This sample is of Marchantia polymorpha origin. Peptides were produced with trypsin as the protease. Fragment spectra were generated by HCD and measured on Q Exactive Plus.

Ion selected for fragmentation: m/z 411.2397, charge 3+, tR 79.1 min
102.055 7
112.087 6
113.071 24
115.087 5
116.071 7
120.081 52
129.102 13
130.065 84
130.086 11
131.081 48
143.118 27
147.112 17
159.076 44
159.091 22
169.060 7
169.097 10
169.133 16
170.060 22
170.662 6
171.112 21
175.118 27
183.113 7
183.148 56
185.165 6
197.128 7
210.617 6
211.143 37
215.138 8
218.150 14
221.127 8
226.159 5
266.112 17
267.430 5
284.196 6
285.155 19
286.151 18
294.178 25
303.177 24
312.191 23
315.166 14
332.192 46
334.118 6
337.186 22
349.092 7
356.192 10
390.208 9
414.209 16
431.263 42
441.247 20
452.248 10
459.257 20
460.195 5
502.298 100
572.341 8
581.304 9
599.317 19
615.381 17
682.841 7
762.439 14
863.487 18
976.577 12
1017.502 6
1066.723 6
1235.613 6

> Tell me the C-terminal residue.
Lysine, written K.

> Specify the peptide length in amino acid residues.
Length: 12 residues.

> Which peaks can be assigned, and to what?
147.112	y_1
218.150	y_2
332.192	y_3
431.263	y_4
502.298	y_5
615.381	y_6
762.439	y_7
863.487	y_8
976.577	y_9
159.076	b_2
129.102	y_1-H2O
130.086	y_1-NH3
315.166	y_3-NH3
452.248	b_5-H2O
599.317	b_6-H2O
131.081	a_2
284.196	IAV internal
285.155	AVN internal
294.178	TPL-H2O internal
312.191	TPL internal
356.192	AVNA internal
459.257	PLTF internal
572.341	PLTFI internal
120.081	Imm-F

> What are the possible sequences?
GTPLTFIAVNAK [0.99]

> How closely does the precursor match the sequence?
Since the calculated m/z is 411.2397, the error works out to 0.0 ppm.

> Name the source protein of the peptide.
methylenetetrahydrofolate reductase (NADH) (AXG93_544s1010, A0A176VGK9), residues 488 to 499.